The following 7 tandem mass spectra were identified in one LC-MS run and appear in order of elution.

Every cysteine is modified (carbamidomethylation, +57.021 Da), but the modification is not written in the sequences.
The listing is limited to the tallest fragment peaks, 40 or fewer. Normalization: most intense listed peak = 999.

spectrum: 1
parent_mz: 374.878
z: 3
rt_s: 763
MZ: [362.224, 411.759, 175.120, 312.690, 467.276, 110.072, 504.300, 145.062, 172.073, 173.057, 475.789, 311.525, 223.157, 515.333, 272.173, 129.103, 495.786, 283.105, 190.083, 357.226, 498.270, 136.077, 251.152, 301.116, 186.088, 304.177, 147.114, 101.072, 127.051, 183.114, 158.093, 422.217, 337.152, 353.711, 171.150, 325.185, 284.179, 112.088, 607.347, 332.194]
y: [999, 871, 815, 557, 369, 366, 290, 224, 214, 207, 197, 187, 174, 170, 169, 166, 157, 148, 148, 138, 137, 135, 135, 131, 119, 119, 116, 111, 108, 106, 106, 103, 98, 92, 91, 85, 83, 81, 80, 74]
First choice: N[Deamidated]GQVVGHVRR
Chance of being right: 99%
Formula: C46H79N19O14
Bonds covered: 7 of 9
Protein: Sarcosine dehydrogenase, mitochondrial (SARDH, Q9UL12)
Order taken from the database: H7-R9
Fragment matches:
362.22 → y6(2+)
411.76 → y7(2+)
175.12 → y1
312.69 → y5(2+)
467.28 → y8-17(2+)
110.07 → immonium H
504.30 → y9(2+)
145.06 → a2
173.06 → b2
475.79 → y8(2+)
495.79 → y9-17(2+)
283.11 → b3-18
301.12 → b3
186.09 → internal GQ
304.18 → y5-17(2+)
101.07 → immonium Q
158.09 → y1-17
353.71 → y6-17(2+)
284.18 → y4(2+)
112.09 → immonium R-17
607.35 → y5-17

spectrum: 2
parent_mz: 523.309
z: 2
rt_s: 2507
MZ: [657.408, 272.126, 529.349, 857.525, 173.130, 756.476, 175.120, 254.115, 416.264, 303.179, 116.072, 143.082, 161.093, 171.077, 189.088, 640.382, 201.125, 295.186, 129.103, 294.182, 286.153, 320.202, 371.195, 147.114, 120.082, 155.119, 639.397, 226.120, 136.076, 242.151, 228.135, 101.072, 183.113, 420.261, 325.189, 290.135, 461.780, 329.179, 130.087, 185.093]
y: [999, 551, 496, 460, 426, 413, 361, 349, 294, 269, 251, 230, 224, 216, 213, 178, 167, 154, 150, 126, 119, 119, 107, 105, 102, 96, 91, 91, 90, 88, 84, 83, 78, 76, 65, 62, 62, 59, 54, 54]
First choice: STTVQLIQR
Chance of being right: 99%
Formula: C44H80N14O15
Bonds covered: 7 of 8
Protein: Phosphatidylcholine translocator ABCB4 (ABCB4, P21439)
Order taken from the database: S1-T2
Fragment matches:
657.41 → y5
272.13 → b3-18
529.35 → y4
857.53 → y7
173.13 → internal TV-28
756.48 → y6
175.12 → y1
416.26 → y3
303.18 → y2
161.09 → a2
171.08 → b2-18
189.09 → b2
640.38 → y5-17
201.13 → internal TV
286.15 → y2-17
371.20 → b4-18
242.15 → internal QL
228.14 → internal VQ
101.07 → immonium Q
183.11 → internal TV-18
420.26 → y7-18(2+)
290.14 → b3

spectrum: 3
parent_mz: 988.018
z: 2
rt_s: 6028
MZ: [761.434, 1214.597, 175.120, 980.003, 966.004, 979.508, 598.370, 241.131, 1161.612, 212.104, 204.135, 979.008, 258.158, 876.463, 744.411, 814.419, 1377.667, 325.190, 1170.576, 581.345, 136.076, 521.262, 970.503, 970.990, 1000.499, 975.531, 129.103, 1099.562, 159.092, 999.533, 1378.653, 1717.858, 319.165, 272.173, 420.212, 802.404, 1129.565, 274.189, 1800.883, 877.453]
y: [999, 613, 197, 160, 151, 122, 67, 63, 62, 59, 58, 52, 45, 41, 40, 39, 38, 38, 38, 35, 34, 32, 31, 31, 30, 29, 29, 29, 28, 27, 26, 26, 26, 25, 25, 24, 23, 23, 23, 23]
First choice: TRGNANTVWVDYPNIVR
Chance of being right: 99%
Formula: C87H135N27O26
Bonds covered: 8 of 16
Protein: Pyruvate kinase PKLR (PKLR, P30613)
Order taken from the database: T1-R2, G3-V8, P13-I15
Fragment matches:
761.43 → y6
1214.60 → b11
175.12 → y1
980.00 → p-17(2+) M+1
979.51 → p-17(2+)
598.37 → y5
241.13 → b2-17
1161.61 → y9
212.10 → internal PN
979.01 → p-18(2+)
258.16 → b2
876.46 → y7
744.41 → y6-17
814.42 → b8
1377.67 → b12
325.19 → internal PNI
581.35 → y5-17
136.08 → immonium Y
1000.50 → b9
975.53 → y8
1099.56 → b10
159.09 → immonium W
1717.86 → y15
274.19 → y2

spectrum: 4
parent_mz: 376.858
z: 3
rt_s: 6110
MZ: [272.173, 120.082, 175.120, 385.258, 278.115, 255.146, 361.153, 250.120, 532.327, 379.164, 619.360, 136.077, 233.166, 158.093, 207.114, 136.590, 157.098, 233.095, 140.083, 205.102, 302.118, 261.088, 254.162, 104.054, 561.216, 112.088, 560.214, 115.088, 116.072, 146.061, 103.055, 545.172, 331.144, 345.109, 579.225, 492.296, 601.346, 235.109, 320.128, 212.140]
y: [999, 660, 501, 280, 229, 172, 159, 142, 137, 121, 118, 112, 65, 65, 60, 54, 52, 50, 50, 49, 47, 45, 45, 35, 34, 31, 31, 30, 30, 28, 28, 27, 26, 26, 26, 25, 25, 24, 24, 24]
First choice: NYTMSFLPR
Chance of being right: 99%
Formula: C51H77N13O14S
Bonds covered: 7 of 8
Order taken from the database: N1-Y2
Fragment matches:
272.17 → y2
120.08 → immonium F
175.12 → y1
385.26 → y3
278.12 → b2
255.15 → y2-17
361.15 → b3-18
250.12 → a2
532.33 → y4
379.16 → b3
619.36 → y5
136.08 → immonium Y
158.09 → y1-17
207.11 → internal SF-28
136.59 → y2(2+)
233.10 → internal TM
205.10 → internal TM-28
302.12 → internal TMS-18
261.09 → b2-17
254.16 → y2-18
104.05 → immonium M
112.09 → immonium R-17
579.23 → b5-18
601.35 → y5-18
235.11 → internal SF
320.13 → internal TMS

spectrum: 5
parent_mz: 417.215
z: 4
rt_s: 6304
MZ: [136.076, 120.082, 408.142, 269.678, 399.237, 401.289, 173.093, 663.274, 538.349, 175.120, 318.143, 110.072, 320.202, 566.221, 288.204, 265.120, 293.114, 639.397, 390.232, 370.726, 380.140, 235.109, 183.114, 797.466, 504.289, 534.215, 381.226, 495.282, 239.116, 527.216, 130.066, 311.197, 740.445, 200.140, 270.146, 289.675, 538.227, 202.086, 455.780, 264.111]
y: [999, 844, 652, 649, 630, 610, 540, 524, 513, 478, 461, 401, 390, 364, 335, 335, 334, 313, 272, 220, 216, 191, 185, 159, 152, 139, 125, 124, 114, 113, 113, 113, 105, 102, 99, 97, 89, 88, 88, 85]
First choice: YEDFSNLGTTHLLR
Chance of being right: 99%
Formula: C74H112N20O24
Bonds covered: 10 of 13
Protein: Cytochrome b-c1 complex subunit 2, mitochondrial (UQCRC2, P22695)
Order taken from the database: Y1-E2, F4-N6
Fragment matches:
136.08 → immonium Y
120.08 → immonium F
408.14 → b3
269.68 → y4(2+)
399.24 → y7(2+)
401.29 → y3
538.35 → y4
175.12 → y1
110.07 → immonium H
320.20 → y5(2+)
288.20 → y2
265.12 → a2
293.11 → b2
639.40 → y5
390.23 → y7-18(2+)
370.73 → y6(2+)
235.11 → internal FS
797.47 → y7
504.29 → y9-17(2+)
239.12 → internal TH
311.20 → y5-18(2+)
740.45 → y6
455.78 → y8(2+)

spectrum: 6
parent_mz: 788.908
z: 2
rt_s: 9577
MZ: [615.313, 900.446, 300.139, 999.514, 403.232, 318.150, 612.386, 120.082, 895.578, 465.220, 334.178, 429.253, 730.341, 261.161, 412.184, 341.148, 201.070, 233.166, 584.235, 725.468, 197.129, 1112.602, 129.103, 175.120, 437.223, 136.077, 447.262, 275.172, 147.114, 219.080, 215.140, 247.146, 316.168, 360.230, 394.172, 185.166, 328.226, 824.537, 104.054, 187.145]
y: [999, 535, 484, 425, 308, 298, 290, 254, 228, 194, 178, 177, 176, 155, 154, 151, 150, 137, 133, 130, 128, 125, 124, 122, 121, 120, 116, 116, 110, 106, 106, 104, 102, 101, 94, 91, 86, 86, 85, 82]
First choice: MSVFIVGIDPN[Deamidated]GAAGK
Chance of being right: 99%
Formula: C70H113N17O22S
Bonds covered: 10 of 15
Protein: Multiple PDZ domain protein (MPDZ, O75970)
Order taken from the database: M1-S2, G7-I8, P10-N11, G12-A13, A14-G15
Fragment matches:
615.31 → y7
900.45 → y10
300.14 → b3-18
999.51 → y11
403.23 → y5
318.15 → b3
120.08 → immonium F
465.22 → b4
334.18 → internal SVF
730.34 → y8
261.16 → internal FI
412.18 → internal PN[Deamidated]GAA
341.15 → internal PN[Deamidated]GA
201.07 → b2-18
233.17 → internal FI-28
1112.60 → y12
129.10 → y1-18
437.22 → a4
447.26 → internal SVFI
275.17 → y3
147.11 → y1
219.08 → b2
247.15 → internal VF
316.17 → internal SVF-18
360.23 → internal VFI
104.05 → immonium M

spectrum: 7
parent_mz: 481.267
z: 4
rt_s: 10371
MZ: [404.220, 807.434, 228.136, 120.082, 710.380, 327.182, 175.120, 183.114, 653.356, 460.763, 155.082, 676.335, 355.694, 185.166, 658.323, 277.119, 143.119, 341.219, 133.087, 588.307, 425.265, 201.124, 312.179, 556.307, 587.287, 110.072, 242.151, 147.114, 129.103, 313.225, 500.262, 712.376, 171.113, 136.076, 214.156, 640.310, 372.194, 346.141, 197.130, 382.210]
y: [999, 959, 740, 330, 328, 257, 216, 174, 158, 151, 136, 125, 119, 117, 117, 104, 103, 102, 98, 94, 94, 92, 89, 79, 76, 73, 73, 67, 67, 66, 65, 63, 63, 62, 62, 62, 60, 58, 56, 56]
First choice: QLFESAVGAVLPGPMLHR
Chance of being right: 99%
Formula: C87H140N24O23S
Bonds covered: 10 of 17
Protein: Glycerate kinase (GLYCTK, Q8IVS8)
Order taken from the database: Q1-L2, F3-A6, V7-V10
Fragment matches:
404.22 → y7(2+)
807.43 → y7
228.14 → internal AVG
120.08 → immonium F
710.38 → y6
327.18 → y5(2+)
175.12 → y1
653.36 → y5
460.76 → y8(2+)
155.08 → internal PG
676.34 → b6
355.69 → y6(2+)
658.32 → b6-18
277.12 → internal FE
143.12 → internal AV-28
341.22 → internal GAVL
425.27 → y3
312.18 → y2
556.31 → y4
587.29 → b5-18
110.07 → immonium H
242.15 → b2
171.11 → internal AV
214.16 → a2
372.19 → b3-17

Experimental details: Sample from Homo sapiens. Experimental condition: method: Q Exactive, LC-MS/MS. Proteins were subjected to digestion with trypsin. The technique used to fragment the peptides was HCD.